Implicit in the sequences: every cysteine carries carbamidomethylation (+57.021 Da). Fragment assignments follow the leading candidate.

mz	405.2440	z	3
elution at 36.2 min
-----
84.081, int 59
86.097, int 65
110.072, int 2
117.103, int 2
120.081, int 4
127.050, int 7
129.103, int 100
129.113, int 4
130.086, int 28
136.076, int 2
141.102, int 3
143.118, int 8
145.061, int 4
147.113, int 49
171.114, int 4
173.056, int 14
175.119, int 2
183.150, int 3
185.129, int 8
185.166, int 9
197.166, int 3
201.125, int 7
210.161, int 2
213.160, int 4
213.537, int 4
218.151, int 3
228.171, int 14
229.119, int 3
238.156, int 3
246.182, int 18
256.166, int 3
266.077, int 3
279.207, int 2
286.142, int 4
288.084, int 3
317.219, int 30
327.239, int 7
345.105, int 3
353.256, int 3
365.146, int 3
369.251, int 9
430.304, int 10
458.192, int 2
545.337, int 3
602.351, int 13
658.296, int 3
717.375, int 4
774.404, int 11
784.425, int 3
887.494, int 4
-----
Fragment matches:
84.081	immonium K-NH3
86.097	immonium L/I
129.103	y1-H2O
130.086	y1-NH3
143.118	internal-LG-CO
145.061	internal-GN[+0.9840]-CO
147.113	y1
171.114	internal-LG
173.056	internal-GN[+0.9840]
185.129	internal-IA
185.166	internal-VL-CO
201.125	internal-DI-CO
210.161	b2-H2O
213.160	internal-VL
228.171	b2
229.119	internal-DI
246.182	y2
286.142	internal-LGN[+0.9840]
288.084	internal-N[+0.9840]GD
317.219	y3
327.239	b3
345.105	internal-GN[+0.9840]GD
430.304	y4
602.351	y6
717.375	y7
774.404	y8
784.425	b8
Suggested sequence: VKVLGN[+0.9840]GDIAVK [very high, 99%]
Molecular formula: C54H96N14O17
Precursor mass error: +2.0 ppm
Matched intensity: 86%
Bond coverage: 9 of 11
Neutral mass: 1212.710 Da
Order not fixed by the main ion series: V1-K2, G7-D8

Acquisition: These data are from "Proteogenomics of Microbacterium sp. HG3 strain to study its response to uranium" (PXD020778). The sample originates from Microbacterium sp. Sample details: strain: HG3. Enzyme: trypsin. Analysis was carried out on Q Exactive HF.